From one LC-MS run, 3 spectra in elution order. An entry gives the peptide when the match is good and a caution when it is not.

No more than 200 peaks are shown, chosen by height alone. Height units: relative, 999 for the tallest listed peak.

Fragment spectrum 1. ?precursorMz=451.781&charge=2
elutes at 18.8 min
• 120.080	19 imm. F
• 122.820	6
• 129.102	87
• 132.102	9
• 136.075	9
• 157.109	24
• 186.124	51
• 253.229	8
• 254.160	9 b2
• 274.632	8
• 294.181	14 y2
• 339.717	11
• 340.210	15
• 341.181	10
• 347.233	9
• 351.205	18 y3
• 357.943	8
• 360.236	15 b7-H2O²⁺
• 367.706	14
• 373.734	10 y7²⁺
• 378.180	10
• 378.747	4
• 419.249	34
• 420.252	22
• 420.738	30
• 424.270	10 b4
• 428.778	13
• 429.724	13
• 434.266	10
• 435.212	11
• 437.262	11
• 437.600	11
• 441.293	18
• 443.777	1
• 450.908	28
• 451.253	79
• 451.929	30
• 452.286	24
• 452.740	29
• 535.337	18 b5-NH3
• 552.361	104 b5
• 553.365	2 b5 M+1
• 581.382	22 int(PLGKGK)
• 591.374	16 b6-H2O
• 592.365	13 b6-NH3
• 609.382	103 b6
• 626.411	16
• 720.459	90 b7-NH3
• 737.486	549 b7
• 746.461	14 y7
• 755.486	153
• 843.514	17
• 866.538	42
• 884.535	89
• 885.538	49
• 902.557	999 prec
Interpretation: RPLGKGKF
P(correct): 95%
Modified residues: none | Calculated mass: 901.5498 Da | Order not shown by the fragments: L3-G4

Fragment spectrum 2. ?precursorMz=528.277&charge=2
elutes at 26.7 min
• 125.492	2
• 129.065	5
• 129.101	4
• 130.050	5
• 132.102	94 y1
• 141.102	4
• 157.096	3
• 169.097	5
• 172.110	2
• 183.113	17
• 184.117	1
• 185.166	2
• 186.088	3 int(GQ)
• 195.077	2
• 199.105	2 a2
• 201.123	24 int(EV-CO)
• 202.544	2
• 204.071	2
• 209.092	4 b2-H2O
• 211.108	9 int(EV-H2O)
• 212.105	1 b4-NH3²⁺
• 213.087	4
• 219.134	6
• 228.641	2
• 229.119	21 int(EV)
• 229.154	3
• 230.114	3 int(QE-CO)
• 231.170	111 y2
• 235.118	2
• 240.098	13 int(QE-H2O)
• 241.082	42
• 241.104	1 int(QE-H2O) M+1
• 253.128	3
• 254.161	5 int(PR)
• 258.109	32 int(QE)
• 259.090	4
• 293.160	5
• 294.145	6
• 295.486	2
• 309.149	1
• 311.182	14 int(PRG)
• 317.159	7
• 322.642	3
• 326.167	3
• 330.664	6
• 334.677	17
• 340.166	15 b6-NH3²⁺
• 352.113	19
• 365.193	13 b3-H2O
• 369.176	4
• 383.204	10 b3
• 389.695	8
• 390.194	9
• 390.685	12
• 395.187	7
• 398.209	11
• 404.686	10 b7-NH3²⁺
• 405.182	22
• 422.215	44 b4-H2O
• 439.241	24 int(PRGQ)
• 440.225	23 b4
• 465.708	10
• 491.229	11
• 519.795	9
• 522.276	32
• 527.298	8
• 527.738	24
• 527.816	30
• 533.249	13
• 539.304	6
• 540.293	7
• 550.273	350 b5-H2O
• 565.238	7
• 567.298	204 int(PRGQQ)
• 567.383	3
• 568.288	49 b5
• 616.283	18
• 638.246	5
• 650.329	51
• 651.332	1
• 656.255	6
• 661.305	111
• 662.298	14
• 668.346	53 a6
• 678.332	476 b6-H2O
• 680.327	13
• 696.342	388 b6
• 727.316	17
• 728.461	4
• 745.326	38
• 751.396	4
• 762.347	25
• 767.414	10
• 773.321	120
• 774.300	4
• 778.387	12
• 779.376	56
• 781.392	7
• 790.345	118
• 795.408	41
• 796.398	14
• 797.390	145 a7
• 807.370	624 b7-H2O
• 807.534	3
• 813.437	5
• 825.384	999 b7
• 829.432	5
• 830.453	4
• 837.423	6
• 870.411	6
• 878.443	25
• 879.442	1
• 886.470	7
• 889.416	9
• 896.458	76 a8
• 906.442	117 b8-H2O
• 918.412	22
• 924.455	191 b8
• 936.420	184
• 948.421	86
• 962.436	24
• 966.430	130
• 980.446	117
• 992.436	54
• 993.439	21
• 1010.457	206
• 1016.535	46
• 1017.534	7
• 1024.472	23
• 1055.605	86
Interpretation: EPRGQQEVL
P(correct): 98%
Modified residues: none | Calculated mass: 1054.5407 Da | Taxon: Homo sapiens | Order not shown by the fragments: E1-R3

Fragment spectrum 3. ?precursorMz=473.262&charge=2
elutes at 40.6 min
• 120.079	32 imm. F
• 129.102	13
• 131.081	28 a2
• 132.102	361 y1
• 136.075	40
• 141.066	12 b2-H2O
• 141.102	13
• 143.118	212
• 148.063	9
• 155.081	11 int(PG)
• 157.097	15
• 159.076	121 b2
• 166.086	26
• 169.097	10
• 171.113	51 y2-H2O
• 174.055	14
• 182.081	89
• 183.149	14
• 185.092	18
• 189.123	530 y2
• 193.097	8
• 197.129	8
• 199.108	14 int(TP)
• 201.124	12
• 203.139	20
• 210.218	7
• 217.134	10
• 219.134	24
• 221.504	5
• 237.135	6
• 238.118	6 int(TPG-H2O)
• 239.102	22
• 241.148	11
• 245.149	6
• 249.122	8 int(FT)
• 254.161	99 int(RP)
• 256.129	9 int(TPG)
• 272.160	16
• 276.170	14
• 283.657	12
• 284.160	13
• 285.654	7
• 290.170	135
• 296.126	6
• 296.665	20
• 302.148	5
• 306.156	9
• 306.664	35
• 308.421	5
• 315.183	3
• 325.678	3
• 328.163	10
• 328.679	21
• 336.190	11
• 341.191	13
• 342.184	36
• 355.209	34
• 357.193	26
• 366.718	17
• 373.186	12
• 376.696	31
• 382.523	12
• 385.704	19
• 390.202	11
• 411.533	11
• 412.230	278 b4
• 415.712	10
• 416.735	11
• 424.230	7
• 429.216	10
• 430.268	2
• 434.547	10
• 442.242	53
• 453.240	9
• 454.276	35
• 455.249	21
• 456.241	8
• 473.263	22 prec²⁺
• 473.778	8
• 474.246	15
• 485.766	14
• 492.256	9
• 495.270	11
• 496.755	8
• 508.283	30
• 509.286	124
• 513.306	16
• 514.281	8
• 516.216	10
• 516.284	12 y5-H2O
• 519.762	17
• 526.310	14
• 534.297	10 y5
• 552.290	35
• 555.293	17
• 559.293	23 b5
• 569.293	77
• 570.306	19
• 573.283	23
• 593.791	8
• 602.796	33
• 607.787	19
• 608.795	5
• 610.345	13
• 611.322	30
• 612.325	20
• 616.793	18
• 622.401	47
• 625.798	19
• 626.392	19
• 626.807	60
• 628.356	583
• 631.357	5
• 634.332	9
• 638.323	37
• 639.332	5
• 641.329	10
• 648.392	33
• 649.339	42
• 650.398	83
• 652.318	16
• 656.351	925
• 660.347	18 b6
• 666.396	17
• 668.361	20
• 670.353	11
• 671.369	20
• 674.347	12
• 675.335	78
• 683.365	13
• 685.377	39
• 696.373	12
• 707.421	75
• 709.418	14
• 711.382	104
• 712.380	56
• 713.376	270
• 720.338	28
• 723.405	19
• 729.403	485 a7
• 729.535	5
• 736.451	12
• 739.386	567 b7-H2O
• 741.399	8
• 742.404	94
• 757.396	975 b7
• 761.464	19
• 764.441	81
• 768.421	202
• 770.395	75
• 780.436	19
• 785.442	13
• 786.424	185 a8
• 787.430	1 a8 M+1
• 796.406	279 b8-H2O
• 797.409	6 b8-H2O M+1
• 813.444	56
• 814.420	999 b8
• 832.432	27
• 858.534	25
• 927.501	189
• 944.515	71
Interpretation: SARPFTPGL
P(correct): 40%

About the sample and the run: Source species: Homo sapiens. Experimental condition: strain: C1R.B*07:02; material: B-lymphoblastoid cells; genotype: transfected with HLA-B*07:02; treatment: uninfected; extract: HLA class I peptides immunopurified with W6/32 antibody; fraction: pool 9. No protease step here; the peptides were measured undigested. Spectrometer: Q Exactive.